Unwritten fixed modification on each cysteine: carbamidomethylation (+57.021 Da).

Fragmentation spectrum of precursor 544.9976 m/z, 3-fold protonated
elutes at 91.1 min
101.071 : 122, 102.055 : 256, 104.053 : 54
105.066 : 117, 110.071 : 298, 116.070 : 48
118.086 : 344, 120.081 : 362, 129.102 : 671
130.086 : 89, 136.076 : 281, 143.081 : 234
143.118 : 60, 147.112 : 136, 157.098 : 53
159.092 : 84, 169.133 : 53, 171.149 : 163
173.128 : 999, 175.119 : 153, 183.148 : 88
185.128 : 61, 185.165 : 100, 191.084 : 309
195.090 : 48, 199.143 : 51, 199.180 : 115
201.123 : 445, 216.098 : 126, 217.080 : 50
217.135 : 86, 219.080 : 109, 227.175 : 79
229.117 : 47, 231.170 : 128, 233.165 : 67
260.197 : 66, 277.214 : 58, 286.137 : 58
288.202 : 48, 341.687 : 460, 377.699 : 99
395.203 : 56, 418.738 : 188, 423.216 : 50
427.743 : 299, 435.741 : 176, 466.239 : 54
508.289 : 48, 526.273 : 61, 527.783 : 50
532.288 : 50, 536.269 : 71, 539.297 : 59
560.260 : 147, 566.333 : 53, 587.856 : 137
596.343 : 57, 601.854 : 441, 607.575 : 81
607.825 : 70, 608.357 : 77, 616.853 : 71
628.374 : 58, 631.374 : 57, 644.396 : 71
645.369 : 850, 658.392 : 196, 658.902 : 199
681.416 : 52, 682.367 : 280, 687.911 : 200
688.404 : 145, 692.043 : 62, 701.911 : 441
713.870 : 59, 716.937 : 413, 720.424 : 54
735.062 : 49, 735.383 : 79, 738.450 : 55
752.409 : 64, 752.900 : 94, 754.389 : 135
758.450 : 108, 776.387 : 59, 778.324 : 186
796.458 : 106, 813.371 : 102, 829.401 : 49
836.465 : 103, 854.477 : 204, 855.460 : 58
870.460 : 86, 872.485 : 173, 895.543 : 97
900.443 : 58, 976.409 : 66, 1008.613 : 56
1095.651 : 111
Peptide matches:
1. SLASRLPAVLSHGIIV - 0.99
Calculated mass: 1631.9723 Da
Explained intensity: 32%
Residues the ladder does not order: S1-L2, S4-L6, P7-A8
Matched peaks: 173.128: a2 | 645.369: b13 2+ | 201.123: b2 | 701.911: b14 2+ | 716.937: y14 2+ | 118.086: y1 | 110.071: immonium H | 231.170: y2 | 1095.651: b11 | 758.450: b15 2+ | 796.458: b8 | 895.543: b9 | 616.853: b12 2+ | 628.374: b6 | 395.203: internal LSHG | 1008.613: b10 | 738.450: y7 | 681.416: y13 2+

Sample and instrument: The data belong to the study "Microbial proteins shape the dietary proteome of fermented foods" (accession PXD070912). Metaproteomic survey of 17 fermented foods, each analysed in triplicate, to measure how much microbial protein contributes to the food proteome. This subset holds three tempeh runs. Sample details: material: tempeh; extract: SDS lysate, S-Trap tryptic peptides. Proteins were proteolysed with trypsin. Fragmentation was carried out by HCD, with Orbitrap Exploris 480 as the instrument.